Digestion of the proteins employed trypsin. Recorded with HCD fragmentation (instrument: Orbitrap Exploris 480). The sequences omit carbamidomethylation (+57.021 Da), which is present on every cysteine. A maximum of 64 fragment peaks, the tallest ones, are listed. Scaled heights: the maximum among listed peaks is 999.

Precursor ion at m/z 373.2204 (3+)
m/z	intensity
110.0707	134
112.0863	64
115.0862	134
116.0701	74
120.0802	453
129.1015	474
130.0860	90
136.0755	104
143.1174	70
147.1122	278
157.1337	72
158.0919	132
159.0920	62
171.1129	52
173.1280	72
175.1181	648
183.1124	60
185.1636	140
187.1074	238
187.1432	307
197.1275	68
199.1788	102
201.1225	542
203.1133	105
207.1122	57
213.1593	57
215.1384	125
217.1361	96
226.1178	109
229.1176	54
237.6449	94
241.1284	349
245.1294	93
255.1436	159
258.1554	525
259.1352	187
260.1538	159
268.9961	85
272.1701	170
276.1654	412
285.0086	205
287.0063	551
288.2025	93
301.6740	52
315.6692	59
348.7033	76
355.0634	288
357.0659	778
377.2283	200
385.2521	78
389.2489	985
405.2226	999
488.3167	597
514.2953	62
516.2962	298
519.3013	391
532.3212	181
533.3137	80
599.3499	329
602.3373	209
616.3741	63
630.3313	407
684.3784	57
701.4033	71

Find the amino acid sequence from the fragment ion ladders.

Precursor (3+) at m/z 373.2204: neutral mass 1116.639 Da.

y fragments, read from the C-terminus, starting with one water and one proton (19.018):
y1 175.1181: +156.1003 = R
y2 276.1654: +101.0473 = T
y3 389.2489: +113.0835 = L/I
y4 488.3167: +99.0678 = V
y5 616.3741: +128.0574 = Q
From the last y ion to the whole peptide (MH+): 501.27 = a gap that this step does not resolve

b ladder (N-terminus first), start = proton (1.007):
b2 258.1554: +257.1481 = possibly E + K, or R + T
b3 405.2226: +147.0672 = F
b5 630.3313: +225.1087 = possibly P + Q

The complement of y 616.3741 lies 97.06 from b 405.2226: P

So far the sequence reads (257.1481 Da)FPQVLTR, with masses in place of the unread parts. Leu and Ile weigh the same, so both are written L.

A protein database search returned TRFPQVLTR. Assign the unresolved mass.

257.1481 Da is TR, whose residues add up to 257.149.
Whole peptide: calculated 1116.640 Da, measured 1116.639.

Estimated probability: 99%
Matched peaks: 112.0863 imm R-NH3, 120.0802 imm F, 158.0919 y1-NH3, 175.1181 y1, 185.1636 internal VL-CO, 187.1432 internal LT-CO, 197.1275 internal LT-H2O, 203.1133 b3(2+), 213.1593 internal VL, 215.1384 internal LT, 226.1178 internal PQ, 241.1284 b2-NH3, 245.1294 internal FP, 258.1554 b2, 276.1654 y2, 315.6692 b5(2+), 348.7033 y6-NH3(2+), 377.2283 a3, 389.2489 y3, 405.2226 b3, 488.3167 y4, 599.3499 y5-NH3, 602.3373 a5, 616.3741 y5, 630.3313 b5